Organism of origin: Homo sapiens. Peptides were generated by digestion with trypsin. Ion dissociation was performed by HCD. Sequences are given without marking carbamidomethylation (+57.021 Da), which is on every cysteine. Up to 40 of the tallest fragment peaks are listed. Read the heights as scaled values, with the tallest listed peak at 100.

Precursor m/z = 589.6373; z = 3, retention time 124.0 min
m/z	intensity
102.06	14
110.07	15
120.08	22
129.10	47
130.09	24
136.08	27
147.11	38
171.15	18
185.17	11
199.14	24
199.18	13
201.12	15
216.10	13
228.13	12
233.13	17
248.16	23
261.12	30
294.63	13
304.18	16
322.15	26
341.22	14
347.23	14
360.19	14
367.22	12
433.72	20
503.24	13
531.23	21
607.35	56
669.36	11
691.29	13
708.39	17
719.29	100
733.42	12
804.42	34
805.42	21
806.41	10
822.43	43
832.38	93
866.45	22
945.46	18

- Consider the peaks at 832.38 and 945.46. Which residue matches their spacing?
  Peak-to-peak difference 113.08; matches leucine or isoleucine (L/I), residue mass 113.08.

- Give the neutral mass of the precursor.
  Evaluating 3 × (m/z − 1.00728) gives 1765.890 Da.

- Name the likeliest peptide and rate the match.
  [Gln->pyro-Glu]-QGPQHGMLINTPYVTK
Estimated confidence: 0.99
Alternative assignments: none

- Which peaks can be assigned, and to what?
  719.29 = b7, 832.38 = b8, 607.35 = y5, 129.10 = y1-H2O, 822.43 = y7, 147.11 = y1, 804.42 = y7-H2O, 261.12 = int PY, 136.08 = imm Y, 130.09 = y1-NH3, 248.16 = y2, 531.23 = b5, 805.42 = y7-NH3, 945.46 = b9, 233.13 = int PY-CO, 708.39 = y6, 304.18 = y5++, 110.07 = imm H, 201.12 = int VT, 360.19 = int PYV, 347.23 = y3, 341.22 = int LIN, 294.63 = b6++, 216.10 = int NT, 503.24 = a5, 228.13 = int IN